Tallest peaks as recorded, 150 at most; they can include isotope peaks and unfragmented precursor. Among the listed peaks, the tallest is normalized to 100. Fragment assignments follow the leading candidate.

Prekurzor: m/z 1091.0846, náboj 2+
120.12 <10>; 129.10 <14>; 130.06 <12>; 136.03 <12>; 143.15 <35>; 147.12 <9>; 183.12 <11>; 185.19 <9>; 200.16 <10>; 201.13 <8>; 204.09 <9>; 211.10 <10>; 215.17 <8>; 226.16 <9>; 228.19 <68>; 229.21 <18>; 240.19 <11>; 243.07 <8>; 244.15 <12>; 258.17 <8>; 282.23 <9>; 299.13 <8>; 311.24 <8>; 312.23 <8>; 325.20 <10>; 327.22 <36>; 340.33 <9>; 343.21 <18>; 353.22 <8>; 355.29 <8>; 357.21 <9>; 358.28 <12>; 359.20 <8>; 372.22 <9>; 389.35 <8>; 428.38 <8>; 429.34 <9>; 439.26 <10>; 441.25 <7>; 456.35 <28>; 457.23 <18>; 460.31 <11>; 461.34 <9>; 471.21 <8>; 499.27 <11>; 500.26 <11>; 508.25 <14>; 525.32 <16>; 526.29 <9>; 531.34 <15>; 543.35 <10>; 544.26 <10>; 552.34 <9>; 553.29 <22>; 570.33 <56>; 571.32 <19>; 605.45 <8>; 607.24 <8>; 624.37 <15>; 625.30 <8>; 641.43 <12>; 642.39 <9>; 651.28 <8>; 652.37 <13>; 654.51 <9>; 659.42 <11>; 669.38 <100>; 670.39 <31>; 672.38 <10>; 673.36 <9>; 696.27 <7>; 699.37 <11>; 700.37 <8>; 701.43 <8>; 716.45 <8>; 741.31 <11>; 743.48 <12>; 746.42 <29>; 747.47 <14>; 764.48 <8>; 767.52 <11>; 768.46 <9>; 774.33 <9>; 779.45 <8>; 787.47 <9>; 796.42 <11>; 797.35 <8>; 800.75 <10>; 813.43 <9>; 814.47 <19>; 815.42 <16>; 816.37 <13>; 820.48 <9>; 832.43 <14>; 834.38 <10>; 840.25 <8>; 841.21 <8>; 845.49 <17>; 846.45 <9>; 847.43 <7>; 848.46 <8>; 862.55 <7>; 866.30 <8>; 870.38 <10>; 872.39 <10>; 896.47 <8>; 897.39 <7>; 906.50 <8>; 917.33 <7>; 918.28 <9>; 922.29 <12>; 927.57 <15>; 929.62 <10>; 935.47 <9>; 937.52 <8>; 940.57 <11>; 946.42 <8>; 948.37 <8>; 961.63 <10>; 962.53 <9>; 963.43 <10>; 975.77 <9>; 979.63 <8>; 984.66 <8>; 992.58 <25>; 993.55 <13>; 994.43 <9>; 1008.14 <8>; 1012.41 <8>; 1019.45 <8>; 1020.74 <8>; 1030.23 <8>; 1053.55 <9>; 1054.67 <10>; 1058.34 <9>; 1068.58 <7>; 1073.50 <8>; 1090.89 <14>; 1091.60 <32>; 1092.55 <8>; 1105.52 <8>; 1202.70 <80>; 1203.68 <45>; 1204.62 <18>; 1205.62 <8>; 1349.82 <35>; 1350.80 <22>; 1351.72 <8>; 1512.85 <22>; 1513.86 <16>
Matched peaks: 669.38 b6, 1202.70 y11, 228.19 b2, 570.33 b5, 1203.68 y11 isotope, 327.22 b3, 143.15 a1, 1349.82 y12, 670.39 b6 isotope, 746.42 y7, 456.35 b4, 992.58 y9, 553.29 b5-NH3, 1512.85 y13, 1350.80 y12 isotope, 571.32 b5 isotope, 814.47 b7-H2O, 845.49 y8, 1513.86 y13 isotope, 531.34 y5, 747.47 y7 isotope, 832.43 b7, 129.10 y1-H2O, 652.37 b6-NH3, 993.55 y9 isotope, 641.43 a6 or y6-H2O, 136.03 imm Y, 460.31 y4, 659.42 y6, 200.16 a2, 120.12 imm F, 846.45 y8 isotope, 147.12 y1, 372.22 y3-NH3, 552.34 b5-H2O, 258.17 y2-H2O, 428.38 a4, 389.35 y3, 979.63 b8, 1105.52 y10
Proposed sequence: [+57.0215]-LGVENVYFPIFVSQAALEK (confidence 70%)
Observed mass: 2180.155 Da

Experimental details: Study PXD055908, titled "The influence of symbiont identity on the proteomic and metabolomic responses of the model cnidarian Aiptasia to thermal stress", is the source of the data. Material from Exaiptasia diaphana was analysed. Host fraction separated from symbionts by centrifugation, freeze-dried; proteins from metabolite-extraction pellet by filter-aided prep (SDC, reduction, alkylation, trypsin), C18 desalting; nanoLC C18 gradient, Orbitrap Fusion Lumos DDA top-20 HCD, ion-trap MS2. Peptides were produced with trypsin as the protease. Note that the data were acquired on Orbitrap Fusion Lumos with HCD fragmentation. MS2 resolution: low (0.5 m/z tolerance).